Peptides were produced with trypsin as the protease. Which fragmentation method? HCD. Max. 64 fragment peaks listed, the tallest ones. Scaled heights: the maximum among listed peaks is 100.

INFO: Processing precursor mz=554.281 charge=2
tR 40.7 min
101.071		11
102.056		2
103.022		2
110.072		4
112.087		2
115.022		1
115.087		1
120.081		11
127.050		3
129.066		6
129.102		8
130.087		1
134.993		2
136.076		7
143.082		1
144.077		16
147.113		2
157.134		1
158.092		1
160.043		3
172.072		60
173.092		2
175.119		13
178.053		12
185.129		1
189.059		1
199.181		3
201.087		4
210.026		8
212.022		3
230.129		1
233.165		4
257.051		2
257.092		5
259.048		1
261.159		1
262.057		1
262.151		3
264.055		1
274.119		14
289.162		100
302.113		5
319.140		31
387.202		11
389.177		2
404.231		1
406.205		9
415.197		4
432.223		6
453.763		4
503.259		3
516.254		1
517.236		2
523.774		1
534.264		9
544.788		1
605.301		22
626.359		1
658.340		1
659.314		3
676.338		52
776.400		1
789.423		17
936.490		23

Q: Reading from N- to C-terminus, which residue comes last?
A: Arginine, i.e. R.

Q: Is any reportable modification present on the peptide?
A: Yes. Present: carbamylation on the N-terminus.

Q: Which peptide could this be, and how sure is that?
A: [Carbamyl]-QFIAAQGSSR, confident

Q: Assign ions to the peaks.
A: 172.072 is b1 | 676.338 is y7 | 319.140 is b2 | 936.490 is y9 | 605.301 is y6 | 789.423 is y8 | 144.077 is a1 | 175.119 is y1 | 101.071 is Q immonium | 120.081 is F immonium | 406.205 is y4 | 534.264 is y5 | 432.223 is b3 | 302.113 is b2-NH3 | 415.197 is b3-NH3 | 233.165 is internal FI-CO | 262.151 is y2 | 659.314 is y7-NH3 | 503.259 is b4 | 112.087 is R-NH3 immonium | 517.236 is y5-NH3 | 389.177 is y4-NH3 | 185.129 is internal IA | 115.087 is internal AA-CO | 157.134 is internal IA-CO | 404.231 is a3 | 158.092 is y1-NH3 | 261.159 is internal FI | 143.082 is internal AA | 516.254 is y5-H2O

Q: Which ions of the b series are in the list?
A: b1, b2, b3 and b4.

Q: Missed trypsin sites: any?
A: Zero.